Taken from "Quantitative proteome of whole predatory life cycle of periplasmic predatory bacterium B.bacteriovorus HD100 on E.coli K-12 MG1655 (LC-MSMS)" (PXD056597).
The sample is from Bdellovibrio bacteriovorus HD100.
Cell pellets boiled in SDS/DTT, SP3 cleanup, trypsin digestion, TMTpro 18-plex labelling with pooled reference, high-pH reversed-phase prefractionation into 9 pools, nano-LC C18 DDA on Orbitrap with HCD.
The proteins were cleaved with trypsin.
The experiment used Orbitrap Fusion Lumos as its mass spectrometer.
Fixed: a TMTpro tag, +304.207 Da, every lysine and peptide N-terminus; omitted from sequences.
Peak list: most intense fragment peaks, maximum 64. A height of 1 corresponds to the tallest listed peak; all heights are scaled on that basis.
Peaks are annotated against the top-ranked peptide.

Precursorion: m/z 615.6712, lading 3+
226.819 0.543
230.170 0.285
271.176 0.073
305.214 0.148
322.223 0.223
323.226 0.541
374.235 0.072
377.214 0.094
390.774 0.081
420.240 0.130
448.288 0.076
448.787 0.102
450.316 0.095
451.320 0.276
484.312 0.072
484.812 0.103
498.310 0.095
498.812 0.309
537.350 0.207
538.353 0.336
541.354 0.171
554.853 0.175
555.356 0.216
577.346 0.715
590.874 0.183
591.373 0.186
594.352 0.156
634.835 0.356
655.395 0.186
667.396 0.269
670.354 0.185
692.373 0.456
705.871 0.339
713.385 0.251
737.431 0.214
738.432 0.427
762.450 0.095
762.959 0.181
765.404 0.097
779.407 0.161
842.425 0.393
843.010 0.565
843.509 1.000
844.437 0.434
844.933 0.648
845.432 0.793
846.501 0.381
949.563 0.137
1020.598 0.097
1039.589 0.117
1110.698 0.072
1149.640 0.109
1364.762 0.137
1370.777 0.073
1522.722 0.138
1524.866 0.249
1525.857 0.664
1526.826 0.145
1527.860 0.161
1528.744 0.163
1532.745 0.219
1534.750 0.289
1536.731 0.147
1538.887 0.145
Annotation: 577.35 (y_5) | 692.37 (y_6 +D) | 713.39 (y_10²⁺) | 420.24 (b_1 +D) | 634.84 (b_6²⁺) | 670.35 (b_7²⁺ +A) | 705.87 (b_8²⁺ +A) | 779.41 (b_9²⁺ +F) | 271.18 (y_2-NH3) | 1020.60 (b_4-H2O) | 305.21 (intact tag)
Assignment: DEGKDDAAFLR [0.99]
Theoretical neutral mass: 1843.9925 Da
Matched intensity: 18%
From protein: Scaffold protein for iron-sulfur cluster assembly (sufA, Q6MNP9)
Protein positions: 47-57
Organism: Bdellovibrio bacteriovorus
Measured neutral mass: 1843.992 Da